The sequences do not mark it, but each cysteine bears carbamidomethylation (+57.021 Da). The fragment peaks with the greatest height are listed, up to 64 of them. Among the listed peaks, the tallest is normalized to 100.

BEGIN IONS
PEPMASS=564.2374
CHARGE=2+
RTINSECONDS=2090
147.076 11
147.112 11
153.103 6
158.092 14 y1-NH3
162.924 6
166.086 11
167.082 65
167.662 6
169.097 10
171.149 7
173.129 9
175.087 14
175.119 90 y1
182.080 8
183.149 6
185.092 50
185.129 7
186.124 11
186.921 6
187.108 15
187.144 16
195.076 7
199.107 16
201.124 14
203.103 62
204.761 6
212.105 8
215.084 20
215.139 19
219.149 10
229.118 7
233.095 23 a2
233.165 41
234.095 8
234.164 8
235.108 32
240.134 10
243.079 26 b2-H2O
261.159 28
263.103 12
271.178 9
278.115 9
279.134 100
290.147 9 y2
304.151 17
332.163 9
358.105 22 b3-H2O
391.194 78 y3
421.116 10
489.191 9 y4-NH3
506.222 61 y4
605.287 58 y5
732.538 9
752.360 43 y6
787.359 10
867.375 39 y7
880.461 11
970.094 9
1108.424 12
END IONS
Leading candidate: EMDFVDTDR (almost certain)
Modifications: none
Theoretical neutral mass: 1126.4601 Da
Precursor mass error: +0.1 ppm
Intensity explained: 38%
Precursor neutral mass: 1126.460 Da

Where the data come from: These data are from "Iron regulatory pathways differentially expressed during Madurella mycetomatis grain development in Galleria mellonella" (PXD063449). Organism of origin: Madurella mycetomatis. Sample details: strain: MM55; material: mycelia; treatment: iron limitation; time: 7 days; medium: iron-deplete yeast nitrogen base with glucose and glutamine, pH 6.5; extract: SDS lysate, FASP tryptic digest. The proteins underwent trypsin digestion. Measured on Q Exactive (HCD).